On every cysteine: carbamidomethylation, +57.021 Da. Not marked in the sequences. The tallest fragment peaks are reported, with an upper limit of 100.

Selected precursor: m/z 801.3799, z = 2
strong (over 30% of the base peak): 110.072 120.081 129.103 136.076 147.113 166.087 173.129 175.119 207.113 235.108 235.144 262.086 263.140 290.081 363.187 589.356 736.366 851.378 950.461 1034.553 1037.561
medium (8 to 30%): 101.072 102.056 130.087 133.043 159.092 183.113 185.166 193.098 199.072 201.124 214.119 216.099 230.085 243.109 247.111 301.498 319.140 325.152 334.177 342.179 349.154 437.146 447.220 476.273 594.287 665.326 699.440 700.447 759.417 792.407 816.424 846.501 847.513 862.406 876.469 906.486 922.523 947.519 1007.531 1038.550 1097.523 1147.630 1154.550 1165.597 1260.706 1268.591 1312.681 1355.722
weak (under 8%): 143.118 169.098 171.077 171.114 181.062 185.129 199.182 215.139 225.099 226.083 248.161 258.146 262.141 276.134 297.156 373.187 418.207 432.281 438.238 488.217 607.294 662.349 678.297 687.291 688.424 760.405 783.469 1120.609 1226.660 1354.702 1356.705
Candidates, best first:
* CEFQDAYVLISEK (55%)
* CEFQDAYVLLSEK (40%)
The sequence fits with Ile and with Leu.
Annotation (best match):
Imm-Q: 101.072
Imm-E: 102.056
Imm-F: 120.081
y1-H2O+: 129.103
y1-NH3+: 130.087
a1+: 133.043
Imm-Y: 136.076
y1+: 147.113
y2-H2O+: 258.146
a2+: 262.086
b2+: 290.081
internal AYV: 334.177
y3+: 363.187
b3+: 437.146
y4+: 476.273
y5+: 589.356
y6+: 688.424
y8+: 922.523
y9+: 1037.561
y10+: 1165.597
y11+: 1312.681

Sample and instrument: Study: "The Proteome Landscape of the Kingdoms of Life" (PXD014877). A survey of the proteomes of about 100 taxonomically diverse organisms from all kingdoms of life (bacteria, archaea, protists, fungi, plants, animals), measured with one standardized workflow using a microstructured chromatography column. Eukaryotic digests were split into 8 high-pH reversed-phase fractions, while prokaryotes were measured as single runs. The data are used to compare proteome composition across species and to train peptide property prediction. Sample conditions: organism: Gallus gallus; fraction: high-pH fraction 7. Protease for the digest: trypsin. Spectra were acquired by HCD fragmentation; the instrument was Q Exactive.